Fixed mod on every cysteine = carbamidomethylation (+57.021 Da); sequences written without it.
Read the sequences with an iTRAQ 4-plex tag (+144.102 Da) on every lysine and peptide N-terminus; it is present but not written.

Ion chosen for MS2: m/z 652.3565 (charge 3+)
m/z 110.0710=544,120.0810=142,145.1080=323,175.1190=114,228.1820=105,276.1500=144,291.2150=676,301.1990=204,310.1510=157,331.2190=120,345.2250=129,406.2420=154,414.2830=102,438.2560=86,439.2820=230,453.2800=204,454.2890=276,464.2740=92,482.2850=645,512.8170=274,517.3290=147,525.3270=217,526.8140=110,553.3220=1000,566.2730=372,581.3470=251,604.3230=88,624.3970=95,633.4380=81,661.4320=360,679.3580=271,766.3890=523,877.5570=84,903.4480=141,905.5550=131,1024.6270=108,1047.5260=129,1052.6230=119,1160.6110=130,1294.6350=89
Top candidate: MIKPFFHSLCDK
Confidence in the match: 0.99
Modifications: only the fixed ones | Formula: C82[13C]9H143N20[15N]3O20S2 | Mass error: -2.9 ppm | Explained intensity: 53% | Bonds covered: 9 of 11 | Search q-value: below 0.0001 | Protein: Thioredoxin (Txn, P10639) | Residues: 37-48 | Taxon: Mus musculus | Stretches of unproven order: I2-K3, P4-F5
Marked peaks:
  110.0710 Imm-H
  120.0810 Imm-F
  145.1080 tag ion
  276.1500 b1+
  291.2150 y1+
  331.2190 b3++
  406.2420 y2+
  453.2800 b5++
  517.3290 internal KPF
  526.8140 b6++
  566.2730 y3+
  633.4380 a3+
  661.4320 b3+
  679.3580 y4+
  766.3890 y5+
  877.5570 a5+
  903.4480 y6+
  905.5550 b5+
  1024.6270 a6+
  1052.6230 b6+
  1294.6350 y9+

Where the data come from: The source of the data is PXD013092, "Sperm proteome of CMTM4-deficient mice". Sample source (organism): Mus musculus. Recorded for this sample: material: sperm; itraq mix: Cmtm4 knockout and wild type. Protein digestion was performed with trypsin. Spectrometer: Q Exactive.